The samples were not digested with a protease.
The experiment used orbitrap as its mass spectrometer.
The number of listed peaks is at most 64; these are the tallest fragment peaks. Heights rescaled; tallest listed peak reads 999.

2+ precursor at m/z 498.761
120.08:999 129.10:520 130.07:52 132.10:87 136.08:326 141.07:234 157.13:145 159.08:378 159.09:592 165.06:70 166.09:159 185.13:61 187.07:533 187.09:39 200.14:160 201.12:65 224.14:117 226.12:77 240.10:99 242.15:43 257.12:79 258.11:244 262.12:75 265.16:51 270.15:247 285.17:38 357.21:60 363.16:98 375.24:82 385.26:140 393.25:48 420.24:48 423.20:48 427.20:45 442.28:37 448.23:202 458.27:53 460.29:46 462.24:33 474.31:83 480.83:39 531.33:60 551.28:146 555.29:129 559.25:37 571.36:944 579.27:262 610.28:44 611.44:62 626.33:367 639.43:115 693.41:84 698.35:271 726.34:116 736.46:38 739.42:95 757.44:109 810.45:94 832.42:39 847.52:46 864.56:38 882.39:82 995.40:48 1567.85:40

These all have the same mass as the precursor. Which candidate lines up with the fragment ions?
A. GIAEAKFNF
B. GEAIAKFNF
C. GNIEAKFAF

Choose B, GEAIAKFNF.

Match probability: 99%
Identified fragments: imm(F) (120.08) | b2 (187.07) | a2 (159.08) | y5 (626.33) | b3 (258.11) | y1 (166.09) | y4 (555.29) | b3-H2O (240.10) | y6 (739.42) | y7 (810.45) | y2-H2O (262.12) | internal IAKF (460.29) | y3 (427.20)